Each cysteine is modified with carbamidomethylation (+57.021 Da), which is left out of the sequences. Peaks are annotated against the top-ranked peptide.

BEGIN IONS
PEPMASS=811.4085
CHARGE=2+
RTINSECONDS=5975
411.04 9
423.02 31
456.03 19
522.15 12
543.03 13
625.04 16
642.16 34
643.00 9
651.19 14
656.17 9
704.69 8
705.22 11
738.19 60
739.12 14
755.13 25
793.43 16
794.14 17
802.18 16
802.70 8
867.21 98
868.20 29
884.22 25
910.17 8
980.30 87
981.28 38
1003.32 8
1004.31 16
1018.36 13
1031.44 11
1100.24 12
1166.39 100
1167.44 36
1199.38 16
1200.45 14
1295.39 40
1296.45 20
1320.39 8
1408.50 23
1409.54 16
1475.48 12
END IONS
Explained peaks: {"y3 +FEK": 423.02, "y4 +V": 522.15, "y5 +E": 651.19, "y6 +S": 738.19, "y7 +E": 867.21, "y8 +I": 980.30, "y9 +W": 1166.39, "y10 +E": 1295.39, "y11 +L": 1408.50, "y11^2": 705.22, "b4": 456.03, "b5 +W": 642.16, "b6 +I": 755.13, "b7 +E": 884.22, "b9 +SE": 1100.24, "b10 +V": 1199.38, "b12 +FE": 1475.48, "b5-NH3": 625.04, "p-H2O^2": 802.18, "b5 M+1": 643.00, "y6 M+1": 739.12, "y7 M+1": 868.20, "y8 M+1": 981.28, "y9 M+1": 1167.44, "b10 M+1": 1200.45, "y10 M+1": 1296.45, "y11 M+1": 1409.54}
Proposed sequence: VNLEWIESEVFEK
Reliability: high
Molecular formula: C75H112N16O24
Monoisotopic mass: 1620.8035 Da

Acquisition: This one is from Rhizobium cf. leguminosarum. Sample conditions: material: whole cell lysate; treatment: sulfoquinovose. Peptides were generated by digestion with trypsin. Instrument: LTQ Orbitrap Elite (fragmentation by CID). Low-resolution MS/MS; allow 0.5 m/z on fragment masses.